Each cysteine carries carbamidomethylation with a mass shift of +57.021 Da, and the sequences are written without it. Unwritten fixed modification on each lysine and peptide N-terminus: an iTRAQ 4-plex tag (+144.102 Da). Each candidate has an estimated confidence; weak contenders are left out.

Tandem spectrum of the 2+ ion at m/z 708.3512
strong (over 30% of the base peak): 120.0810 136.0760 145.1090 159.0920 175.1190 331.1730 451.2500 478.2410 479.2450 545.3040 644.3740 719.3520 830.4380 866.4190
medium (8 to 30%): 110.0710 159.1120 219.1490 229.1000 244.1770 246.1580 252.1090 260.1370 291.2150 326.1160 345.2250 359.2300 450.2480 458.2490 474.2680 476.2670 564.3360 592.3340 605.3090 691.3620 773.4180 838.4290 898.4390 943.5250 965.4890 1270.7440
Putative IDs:
* TVMENFVAFVD: almost certain
PTMs: only the fixed ones
Theoretical neutral mass: 1414.6924 Da
Explained intensity: 36%
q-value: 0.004
From protein: Albumin (ALB, P02769)
Organism: Bos taurus
Neutral mass: 1414.688 Da
Specificity: one end was not made by the enzyme
Order not fixed by the main ion series: A8-D11
Annotation: 246.1580 [b1]; 345.2250 [b2]; 476.2670 [b3]; 605.3090 [b4]; 719.3520 [b5]; 866.4190 [b6]; 965.4890 [b7]; 691.3620 [a5]; 838.4290 [a6]; 120.0810 [F immonium]; 145.1090 [whole tag]

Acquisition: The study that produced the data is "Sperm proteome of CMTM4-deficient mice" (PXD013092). Sample source (organism): Mus musculus. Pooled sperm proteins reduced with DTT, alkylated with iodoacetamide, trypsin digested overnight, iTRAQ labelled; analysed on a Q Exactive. Sample details: material: sperm; itraq mix: Cmtm4 knockout and wild type. Proteins were proteolysed with trypsin. The spectra were recorded on Q Exactive.